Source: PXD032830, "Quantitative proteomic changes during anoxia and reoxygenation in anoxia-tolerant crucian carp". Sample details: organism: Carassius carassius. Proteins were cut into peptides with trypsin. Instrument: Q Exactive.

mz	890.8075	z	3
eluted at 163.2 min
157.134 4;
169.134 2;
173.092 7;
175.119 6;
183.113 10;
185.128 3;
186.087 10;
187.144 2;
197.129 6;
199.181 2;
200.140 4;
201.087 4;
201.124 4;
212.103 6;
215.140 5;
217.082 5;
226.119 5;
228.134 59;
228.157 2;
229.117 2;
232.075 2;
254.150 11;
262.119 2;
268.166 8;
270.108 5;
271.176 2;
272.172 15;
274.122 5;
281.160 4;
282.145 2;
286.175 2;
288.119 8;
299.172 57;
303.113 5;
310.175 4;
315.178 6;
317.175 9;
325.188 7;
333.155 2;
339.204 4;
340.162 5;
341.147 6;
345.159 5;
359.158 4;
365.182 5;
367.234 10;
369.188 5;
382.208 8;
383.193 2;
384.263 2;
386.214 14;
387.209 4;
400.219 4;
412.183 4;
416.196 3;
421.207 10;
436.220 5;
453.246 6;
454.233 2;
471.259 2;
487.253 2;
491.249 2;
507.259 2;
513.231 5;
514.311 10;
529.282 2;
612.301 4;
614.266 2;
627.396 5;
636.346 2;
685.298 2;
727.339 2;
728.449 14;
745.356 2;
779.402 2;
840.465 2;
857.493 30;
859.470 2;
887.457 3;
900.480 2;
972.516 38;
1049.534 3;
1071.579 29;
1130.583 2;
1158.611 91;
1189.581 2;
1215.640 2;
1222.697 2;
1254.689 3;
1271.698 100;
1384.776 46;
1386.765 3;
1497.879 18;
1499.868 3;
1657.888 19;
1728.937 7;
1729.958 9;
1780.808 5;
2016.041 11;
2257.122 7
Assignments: 157.134 (int. AL-CO), 173.092 (int. TA), 175.119 (y1), 183.113 (int. LS-H2O), 185.128 (int. AL), 186.087 (int. NA), 187.144 (int. LT-CO), 197.129 (int. LT-H2O), 200.140 (a2), 201.087 (int. EA), 201.124 (int. LS), 212.103 (int. NP), 215.140 (int. LT), 217.082 (int. SE), 228.134 (b2), 232.075 (int. AC(+57.02)), 268.166 (int. ALT-H2O), 270.108 (int. ASE-H2O), 271.176 (a3), 272.172 (y2), 274.122 (int. C(+57.02)L), 281.160 (b3-H2O), 282.145 (b3-NH3), 286.175 (int. ALT), 288.119 (int. ASE), 299.172 (b3), 303.113 (int. AAC(+57.02)), 345.159 (int. AC(+57.02)L), 359.158 (int. AASE), 369.188 (y3-NH3), 386.214 (y3), 387.209 (int. C(+57.02)LI), 400.219 (int. NALT), 416.196 (int. AAC(+57.02)L), 514.311 (y4), 627.396 (y5), 636.346 (y11^2+), 728.449 (y6), 840.465 (y7-NH3), 857.493 (y7), 900.480 (y16^2+), 972.516 (y8), 1071.579 (y9), 1158.611 (y10), 1254.689 (y11-NH3), 1271.698 (y11), 1384.776 (y12), 1497.879 (y13), 1657.888 (y14), 1728.937 (y15), 2016.041 (y18)
Best hit: INALTAASEAAC(+57.02)LILSVDETIKNPR, probability 90%; else INATLAASEAAC(+57.02)LILSVDETIKNPR, probability 5%
Monoisotopic mass: 2669.4058 Da; Error: -1.9 ppm; Matched intensity: 78%; Backbone bonds with an ion: 19 of 24; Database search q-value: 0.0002; Measured neutral mass: 2669.401 Da; Order not fixed by the main ion series: I1-N2, L4-A7, S8-E9